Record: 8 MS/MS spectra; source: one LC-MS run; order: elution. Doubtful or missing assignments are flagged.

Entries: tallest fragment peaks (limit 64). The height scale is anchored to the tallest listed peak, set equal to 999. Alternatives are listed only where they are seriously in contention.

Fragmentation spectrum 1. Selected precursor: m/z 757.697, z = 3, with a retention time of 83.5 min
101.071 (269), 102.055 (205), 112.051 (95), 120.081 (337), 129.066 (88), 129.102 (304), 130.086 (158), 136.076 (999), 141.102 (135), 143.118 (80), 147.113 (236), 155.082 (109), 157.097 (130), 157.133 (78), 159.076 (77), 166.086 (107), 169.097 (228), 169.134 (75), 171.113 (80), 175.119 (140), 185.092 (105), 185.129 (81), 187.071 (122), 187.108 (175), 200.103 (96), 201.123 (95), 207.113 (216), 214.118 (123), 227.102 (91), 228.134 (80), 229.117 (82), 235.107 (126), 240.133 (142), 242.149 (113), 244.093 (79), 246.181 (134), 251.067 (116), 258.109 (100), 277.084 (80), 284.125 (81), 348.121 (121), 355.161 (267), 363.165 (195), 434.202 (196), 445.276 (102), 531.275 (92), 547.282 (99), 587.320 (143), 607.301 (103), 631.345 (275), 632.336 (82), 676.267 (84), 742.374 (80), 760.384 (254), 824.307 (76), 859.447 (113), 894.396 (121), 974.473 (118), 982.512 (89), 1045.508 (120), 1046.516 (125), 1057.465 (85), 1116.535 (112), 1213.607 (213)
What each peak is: 147.11 [y1 +K] | 246.18 [y2 +V] | 445.28 [y5 +GAA] | 631.35 [y7 +GE] | 760.38 [y8 +E] | 859.45 [y9 +V] | 974.47 [y10 +D] | 1045.51 [y11 +A] | 1116.54 [y12 +A] | 1213.61 [y13 +P] | 607.30 [y13^2] | 235.11 [b2 +AY] | 363.17 [b3 +Q] | 434.20 [b4 +A] | 547.28 [b5 +L] | 894.40 [b8 +AM[+15.9949]E] | 1057.47 [b9 +Y] | 129.10 [y1-H2O] | 130.09 [y1-NH3] | 742.37 [y8-H2O] | 207.11 [a2] | 129.07 [GA internal] | 141.10 [PA-CO internal] | 143.12 [AV-CO internal] | 157.13 [AL-CO internal] | 159.08 [AD-CO internal] | 169.10 [PA internal] | 171.11 [AV internal] | 185.13 [AL internal] | 187.07 [AD internal] | 200.10 [QA internal] | 201.12 [VE-CO internal] | 229.12 [VE internal] | 240.13 [PAA internal] | 242.15 [AAV internal] | 244.09 [GEG internal] | 258.11 [AAD internal] | 277.08 [M[+15.9949]E internal] | 348.12 [AM[+15.9949]E internal] | 355.16 [PAAD internal] | 101.07 [imm(Q)] | 102.06 [imm(E)] | 136.08 [imm(Y)] | 1046.52 [y11 iso1]
ID: AYQALAM[+15.9949]EYPAADVEGEGAAVK as its M+1 isotope
Confidence: 0.99
Also possible: -
Mods: oxidation on M7
From protein: Uncharacterized protein (D9Q98_008951, A0A9D4YT69)
Residues whose order the peaks leave open: A1-Y2, A6-E8, G16-E17, G18-A20

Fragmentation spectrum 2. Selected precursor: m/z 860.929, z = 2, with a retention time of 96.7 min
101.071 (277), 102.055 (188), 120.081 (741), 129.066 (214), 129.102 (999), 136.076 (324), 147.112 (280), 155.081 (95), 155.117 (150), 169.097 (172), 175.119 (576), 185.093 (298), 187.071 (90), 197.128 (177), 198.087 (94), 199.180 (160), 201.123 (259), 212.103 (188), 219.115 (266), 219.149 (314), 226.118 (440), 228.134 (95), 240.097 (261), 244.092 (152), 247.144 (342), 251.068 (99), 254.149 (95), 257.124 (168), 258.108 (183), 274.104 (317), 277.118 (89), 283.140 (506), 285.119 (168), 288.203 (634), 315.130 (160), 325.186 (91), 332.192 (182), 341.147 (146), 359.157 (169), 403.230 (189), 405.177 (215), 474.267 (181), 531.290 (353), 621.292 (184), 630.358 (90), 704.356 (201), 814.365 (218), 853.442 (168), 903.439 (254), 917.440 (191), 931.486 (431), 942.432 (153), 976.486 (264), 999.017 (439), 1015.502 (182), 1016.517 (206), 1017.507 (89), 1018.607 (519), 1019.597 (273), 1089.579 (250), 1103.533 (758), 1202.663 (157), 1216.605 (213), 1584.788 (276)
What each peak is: 175.12 [y1 +R] | 288.20 [y2 +L] | 403.23 [y3 +D] | 474.27 [y4 +A] | 704.36 [y6 +TE] | 931.49 [y9 +GAV] | 1103.53 [y11 +GD] | 247.14 [b2 +VF] | 917.44 [b9] | 219.15 [a2] | 228.13 [GAV internal] | 244.09 [DGA internal] | 405.18 [FEQ internal] | 101.07 [imm(Q)] | 102.06 [imm(E)] | 120.08 [imm(F)]
ID: VFEQLGDGAVTEADLR as its M+1 isotope
Confidence: 0.98
Also possible: -
Mods: none
From protein: Uncharacterized protein (D9Q98_004679, A0A9D4TQD7)
Residues whose order the peaks leave open: V1-F2, E3-L5, G6-D7, G8-A9, T11-E12

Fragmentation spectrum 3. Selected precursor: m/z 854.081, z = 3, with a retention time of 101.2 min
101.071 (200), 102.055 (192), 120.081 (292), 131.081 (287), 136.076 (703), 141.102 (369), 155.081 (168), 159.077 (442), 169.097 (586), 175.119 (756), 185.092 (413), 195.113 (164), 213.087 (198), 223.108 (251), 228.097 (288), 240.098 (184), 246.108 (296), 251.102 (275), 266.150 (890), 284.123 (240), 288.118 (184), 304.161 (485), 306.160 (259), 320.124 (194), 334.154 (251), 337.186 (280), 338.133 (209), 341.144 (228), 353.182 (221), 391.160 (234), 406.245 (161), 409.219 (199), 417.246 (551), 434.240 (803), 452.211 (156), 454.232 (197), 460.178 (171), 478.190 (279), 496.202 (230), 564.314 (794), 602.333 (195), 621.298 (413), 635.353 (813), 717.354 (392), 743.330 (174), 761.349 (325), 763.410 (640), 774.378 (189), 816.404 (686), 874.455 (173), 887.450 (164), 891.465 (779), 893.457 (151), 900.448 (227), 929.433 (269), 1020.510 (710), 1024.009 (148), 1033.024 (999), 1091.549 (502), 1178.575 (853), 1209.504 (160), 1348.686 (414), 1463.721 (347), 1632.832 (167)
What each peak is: 175.12 [y1 +R] | 304.16 [y2 +E] | 417.25 [y3 +L] | 564.31 [y4 +F] | 635.35 [y5 +A] | 763.41 [y6 +Q] | 891.47 [y7 +Q] | 1020.51 [y8 +E] | 1091.55 [y9 +A] | 1178.58 [y10 +S] | 1348.69 [y12 +GL] | 1463.72 [y13 +N[+0.9840]] | 816.40 [y15^2 +PA] | 900.45 [y17^2 +PA] | 1033.02 [y20^2 +PPA] | 159.08 [b2 +SA] | 246.11 [b3 +S] | 496.20 [b5 +YS] | 761.35 [b8 +PPA] | 929.43 [b10 +PA] | 1024.01 [y20-H2O^2] | 228.10 [b3-H2O] | 391.16 [b4-H2O] | 478.19 [b5-H2O] | 743.33 [b8-H2O] | 131.08 [a2] | 141.10 [PA-CO internal] | 169.10 [PA internal] | 185.09 [SP internal] | 195.11 [PP internal] | 223.11 [SY-CO internal] | 251.10 [SY internal] | 266.15 [PPA internal] | 284.12 [PAN[+0.9840] internal] | 288.12 [SAE internal] | 320.12 [SYS-H2O internal] | 337.19 [PAPA internal] | 338.13 [SYS internal] | 341.14 [PAN[+0.9840]G internal] | 353.18 [SPPA internal] | 434.24 [PPAPA internal] | 452.21 [PAPAN[+0.9840] internal] | 454.23 [PAN[+0.9840]GL internal] | 101.07 [imm(Q)] | 102.06 [imm(E)] | 120.08 [imm(F)] | 136.08 [imm(Y)]
ID: SASYSPPAPAPAN[+0.9840]GLSAEQQAFLER
Confidence: 0.98
Also possible: -
Mods: deamidation on N13
From protein: Uncharacterized protein (D9Q98_008923, A0A9D4YTE1)
Residues whose order the peaks leave open: S1-A2, Y4-S5, P6-A8, P9-A10, P11-A12, G14-L15

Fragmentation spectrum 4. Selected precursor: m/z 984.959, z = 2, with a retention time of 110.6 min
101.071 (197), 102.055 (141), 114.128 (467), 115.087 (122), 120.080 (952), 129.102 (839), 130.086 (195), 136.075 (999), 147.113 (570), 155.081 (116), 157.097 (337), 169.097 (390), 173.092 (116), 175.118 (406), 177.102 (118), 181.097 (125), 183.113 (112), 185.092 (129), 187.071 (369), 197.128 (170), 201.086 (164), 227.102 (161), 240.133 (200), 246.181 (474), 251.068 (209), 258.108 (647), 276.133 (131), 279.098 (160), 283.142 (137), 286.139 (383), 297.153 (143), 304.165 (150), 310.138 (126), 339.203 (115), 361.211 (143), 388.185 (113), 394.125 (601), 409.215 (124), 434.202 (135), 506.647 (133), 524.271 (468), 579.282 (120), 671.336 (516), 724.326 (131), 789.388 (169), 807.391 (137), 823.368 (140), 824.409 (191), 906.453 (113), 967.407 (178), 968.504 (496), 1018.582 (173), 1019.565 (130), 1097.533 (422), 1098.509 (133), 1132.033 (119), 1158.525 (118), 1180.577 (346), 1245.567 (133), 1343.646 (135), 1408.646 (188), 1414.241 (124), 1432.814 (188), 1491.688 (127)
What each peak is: 147.11 [y1 +K] | 246.18 [y2 +V] | 361.21 [y3 +D] | 524.27 [y4 +Y] | 671.34 [y5 +F] | 968.50 [y8 +PTV] | 157.10 [b2 +VG] | 286.14 [b3 +E] | 724.33 [b7] | 130.09 [y1-NH3] | 1343.65 [y11-CH4SO] | 129.10 [a2] | 173.09 [EA-CO internal] | 187.07 [GE internal] | 201.09 [EA internal] | 227.10 [EP internal] | 258.11 [GEA internal] | 276.13 [AGF internal] | 279.10 [YD internal] | 102.06 [imm(E)] | 120.08 [imm(F)] | 136.08 [imm(Y)]
ID: VGEAGFYM[+15.9949]EPTVFYDVK as its M+1 isotope
Confidence: 0.99
Also possible: -
Mods: oxidation on M8
From protein: Aldehyde dehydrogenase domain-containing protein (D9Q98_006251, A0A9D4TXA8)
Residues whose order the peaks leave open: V1-G2, A4-Y7, M8-E9, P10-V12

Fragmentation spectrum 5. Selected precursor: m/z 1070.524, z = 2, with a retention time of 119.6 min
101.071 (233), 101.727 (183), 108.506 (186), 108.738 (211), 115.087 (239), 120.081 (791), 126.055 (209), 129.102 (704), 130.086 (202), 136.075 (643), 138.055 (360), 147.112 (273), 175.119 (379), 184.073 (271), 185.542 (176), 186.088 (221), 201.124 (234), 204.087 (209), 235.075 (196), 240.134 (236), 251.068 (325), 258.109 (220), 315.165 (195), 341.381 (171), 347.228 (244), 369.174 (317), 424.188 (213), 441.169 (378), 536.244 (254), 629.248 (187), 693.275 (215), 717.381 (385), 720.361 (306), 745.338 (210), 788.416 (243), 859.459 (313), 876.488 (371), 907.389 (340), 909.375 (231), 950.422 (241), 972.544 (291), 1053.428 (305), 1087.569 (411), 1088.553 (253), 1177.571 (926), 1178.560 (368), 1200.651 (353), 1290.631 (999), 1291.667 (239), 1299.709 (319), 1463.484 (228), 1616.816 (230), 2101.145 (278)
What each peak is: 147.11 [y1 +K] | 347.23 [y3 +IS] | 717.38 [y9] | 788.42 [y10 +A] | 859.46 [y11 +A] | 972.54 [y12 +L] | 1087.57 [y13 +D] | 1200.65 [y14 +I] | 1299.71 [y15 +V] | 129.10 [y1-H2O] | 130.09 [y1-NH3] | 441.17 [b5-H2O] | 629.25 [b7-CH4SO] | 186.09 [AGG internal] | 120.08 [imm(F)]
ID: EGSNAM[+15.9949]SFVIDLAAGGGAGAISK as its M+1 isotope
Confidence: 0.90
Also possible: -
Mods: oxidation on M6
From protein: ADP/ATP translocase (D9Q98_004544, A0A9D4YXJ0)
Residues whose order the peaks leave open: E1-F8, G15-A20, I21-S22

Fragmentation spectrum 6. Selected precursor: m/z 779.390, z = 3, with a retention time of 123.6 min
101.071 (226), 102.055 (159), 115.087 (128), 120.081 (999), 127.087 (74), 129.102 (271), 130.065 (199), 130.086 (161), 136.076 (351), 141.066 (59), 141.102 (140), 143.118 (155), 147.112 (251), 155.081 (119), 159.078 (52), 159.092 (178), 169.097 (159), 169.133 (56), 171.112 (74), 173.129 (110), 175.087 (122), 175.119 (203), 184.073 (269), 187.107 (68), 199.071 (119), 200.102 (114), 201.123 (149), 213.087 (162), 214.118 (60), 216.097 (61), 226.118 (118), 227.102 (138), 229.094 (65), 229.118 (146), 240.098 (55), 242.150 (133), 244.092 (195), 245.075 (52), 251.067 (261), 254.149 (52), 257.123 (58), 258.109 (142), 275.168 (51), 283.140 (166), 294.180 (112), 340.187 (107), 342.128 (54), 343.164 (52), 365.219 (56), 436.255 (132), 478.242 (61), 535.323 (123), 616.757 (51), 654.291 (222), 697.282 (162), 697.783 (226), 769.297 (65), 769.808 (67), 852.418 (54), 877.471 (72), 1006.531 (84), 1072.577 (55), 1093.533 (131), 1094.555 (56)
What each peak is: 147.11 [y1 +K] | 294.18 [y2 +F] | 365.22 [y3 +A] | 436.26 [y4 +A] | 535.32 [y5 +V] | 877.47 [y8 +DQV] | 1006.53 [y9 +E] | 283.14 [b4] | 129.10 [y1-H2O] | 130.09 [y1-NH3] | 214.12 [VGG internal] | 226.12 [GAP internal] | 229.09 [GGN internal] | 242.15 [VAA internal] | 101.07 [imm(Q)] | 102.06 [imm(E)] | 120.08 [imm(F)]
ID: GGAPANFLDVGGNASEDQVVAAFK as its M+2 isotope
Confidence: 0.85
Also possible: -
Mods: none
From protein: Succinate--CoA ligase [ADP-forming] subunit beta, mitochondrial (D9Q98_001427, A0A9D4Z2N7)
Residues whose order the peaks leave open: G1-P4, A5-S15, D17-V19

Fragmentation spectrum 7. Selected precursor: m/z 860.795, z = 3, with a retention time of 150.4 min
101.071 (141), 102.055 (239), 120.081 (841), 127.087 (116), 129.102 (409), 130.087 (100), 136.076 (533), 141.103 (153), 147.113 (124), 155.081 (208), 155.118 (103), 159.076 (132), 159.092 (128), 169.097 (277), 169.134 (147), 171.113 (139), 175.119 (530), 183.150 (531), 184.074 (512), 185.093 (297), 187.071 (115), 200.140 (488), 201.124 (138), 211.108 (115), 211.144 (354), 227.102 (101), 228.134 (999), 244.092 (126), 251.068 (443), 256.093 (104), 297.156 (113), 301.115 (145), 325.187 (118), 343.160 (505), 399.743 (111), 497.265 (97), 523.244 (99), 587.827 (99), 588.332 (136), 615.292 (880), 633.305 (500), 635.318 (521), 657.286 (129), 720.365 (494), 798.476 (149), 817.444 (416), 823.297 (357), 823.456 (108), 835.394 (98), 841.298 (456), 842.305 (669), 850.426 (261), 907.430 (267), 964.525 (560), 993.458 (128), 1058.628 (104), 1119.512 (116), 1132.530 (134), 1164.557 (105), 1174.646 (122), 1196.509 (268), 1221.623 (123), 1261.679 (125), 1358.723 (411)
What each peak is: 175.12 [y1 +R] | 817.44 [y9] | 964.53 [y10 +F] | 1174.65 [y12 +PI] | 587.83 [y12^2] | 1261.68 [y13 +S] | 1358.72 [y14 +P] | 1221.62 [b12] | 120.08 [imm(F)] | 159.09 [imm(W)] | 588.33 [y12^2 iso1]
ID: KPWSPPALDASAPSPIFGGSTGGLLR as its M+1 isotope
Confidence: 0.60
Also possible: -

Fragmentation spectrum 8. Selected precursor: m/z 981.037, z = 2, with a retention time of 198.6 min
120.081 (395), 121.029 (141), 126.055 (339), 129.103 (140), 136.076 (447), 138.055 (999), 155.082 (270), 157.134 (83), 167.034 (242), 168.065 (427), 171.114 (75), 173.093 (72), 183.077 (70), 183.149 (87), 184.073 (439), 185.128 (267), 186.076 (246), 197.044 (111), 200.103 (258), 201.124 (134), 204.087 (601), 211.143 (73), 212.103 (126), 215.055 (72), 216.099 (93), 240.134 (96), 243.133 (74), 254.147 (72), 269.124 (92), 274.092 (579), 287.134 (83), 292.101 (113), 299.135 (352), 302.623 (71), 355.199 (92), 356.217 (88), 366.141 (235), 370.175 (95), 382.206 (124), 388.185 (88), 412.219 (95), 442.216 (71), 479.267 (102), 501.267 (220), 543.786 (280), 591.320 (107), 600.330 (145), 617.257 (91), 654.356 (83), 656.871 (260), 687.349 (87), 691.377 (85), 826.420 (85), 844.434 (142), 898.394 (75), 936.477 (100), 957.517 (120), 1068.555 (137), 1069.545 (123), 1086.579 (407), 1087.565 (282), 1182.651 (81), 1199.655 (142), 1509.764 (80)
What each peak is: 200.10 [b2 +QA] | 287.13 [b3 +S] | 501.27 [b5 +IT] | 844.43 [b8 +TEL] | 957.52 [b9 +I] | 1086.58 [b10 +E] | 1199.66 [b11 +I] | 183.08 [b2-NH3] | 269.12 [b3-H2O] | 382.21 [b4-H2O] | 826.42 [b8-H2O] | 1068.56 [b10-H2O] | 1069.55 [b10-NH3]
ID: QASITTELIEIISGATALAG as its M+2 isotope
Confidence: 0.90
Also possible: -
Mods: none
From protein: ATP synthase subunit gamma, mitochondrial (D9Q98_009548, A0A9D4YSG8)
Residues whose order the peaks leave open: Q1-A2, I4-T5, T6-L8, I12-G20

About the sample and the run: The specimen is from Chlorella vulgaris. Sample details: material: whole cells; treatment: spark discharge; extract: pellet; time: directly processed. Enzymatic digestion was performed using trypsin. Acquisition: HCD on Q Exactive.